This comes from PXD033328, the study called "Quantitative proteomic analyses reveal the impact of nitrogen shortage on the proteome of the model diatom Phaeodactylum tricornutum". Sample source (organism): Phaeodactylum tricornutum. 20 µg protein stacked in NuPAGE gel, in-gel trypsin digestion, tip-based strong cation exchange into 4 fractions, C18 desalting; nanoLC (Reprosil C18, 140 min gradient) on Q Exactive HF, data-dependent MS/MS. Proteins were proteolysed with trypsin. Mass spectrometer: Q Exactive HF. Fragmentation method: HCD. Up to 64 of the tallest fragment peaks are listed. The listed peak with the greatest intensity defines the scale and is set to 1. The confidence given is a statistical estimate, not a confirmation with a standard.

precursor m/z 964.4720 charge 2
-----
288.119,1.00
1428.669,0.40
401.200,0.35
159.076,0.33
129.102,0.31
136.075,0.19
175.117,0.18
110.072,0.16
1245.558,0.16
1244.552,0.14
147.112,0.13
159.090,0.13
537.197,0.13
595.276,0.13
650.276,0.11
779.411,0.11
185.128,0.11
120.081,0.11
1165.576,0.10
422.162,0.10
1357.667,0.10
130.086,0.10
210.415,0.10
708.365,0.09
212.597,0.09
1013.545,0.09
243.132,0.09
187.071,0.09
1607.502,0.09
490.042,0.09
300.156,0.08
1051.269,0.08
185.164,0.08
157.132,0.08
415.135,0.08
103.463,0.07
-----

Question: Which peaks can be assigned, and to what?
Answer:
ion	m/z
b3	288.119
y12	1428.669
b4	401.200
b2	159.076
y1-18	129.102
Imm-H	110.072
y10 isotope	1245.558
y10	1244.552
y1	147.112
y4	537.197
y5	650.276
int AL	185.128
b11	1165.576
y1-17	130.086
int EL	243.132
int GE	187.071
int GEL	300.156
int AL-28	157.132

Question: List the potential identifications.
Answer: TGELVALSEQHLIDC[Carbamidomethyl]DK
Chance of being right: 99%

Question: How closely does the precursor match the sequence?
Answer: The mass error is -3.2 ppm, as the calculated m/z is 964.4751.